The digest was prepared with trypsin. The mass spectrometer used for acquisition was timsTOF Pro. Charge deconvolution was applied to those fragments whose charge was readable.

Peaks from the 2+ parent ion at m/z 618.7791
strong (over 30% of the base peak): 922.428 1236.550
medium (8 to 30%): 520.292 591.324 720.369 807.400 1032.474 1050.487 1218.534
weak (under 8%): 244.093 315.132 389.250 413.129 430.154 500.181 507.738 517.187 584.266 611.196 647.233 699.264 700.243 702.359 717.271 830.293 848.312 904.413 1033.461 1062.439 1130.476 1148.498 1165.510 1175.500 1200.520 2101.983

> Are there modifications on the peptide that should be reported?
Reportable modification: yes; hydroxyisobutyrylation on K9.

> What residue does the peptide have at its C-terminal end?
Arginine [R].

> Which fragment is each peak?
int(DQ) (244.093) | b3 (315.132) | y2 (389.250) | b4-NH3 (413.129) | b4 (430.154) | b5 (517.187) | y3 (520.292) | y4 (591.324) | b7-H2O (699.264) | b7-NH3 (700.243) | y5-H2O (702.359) | b7 (717.271) | y5 (720.369) | y6 (807.400) | b8-H2O (830.293) | b8 (848.312) | y7-H2O (904.413) | y7 (922.428) | y8-H2O (1032.474) | y8-NH3 (1033.461) | y8 (1050.487) | b9 (1062.439) | y9-NH3 (1148.498) | y9 (1165.510) | prec (1236.550)

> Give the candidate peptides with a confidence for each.
ADQDSEAMK[hydroxyisobutyryl]R (probable)

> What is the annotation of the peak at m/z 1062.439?
The annotation at m/z 1062.439 is b9, which stands for the first 9 residues (ADQDSEAMK), charge 1+.

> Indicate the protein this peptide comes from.
Talin-1 (Tln1, P26039), residues 2446 to 2455; number of other genes with the same peptide: 1.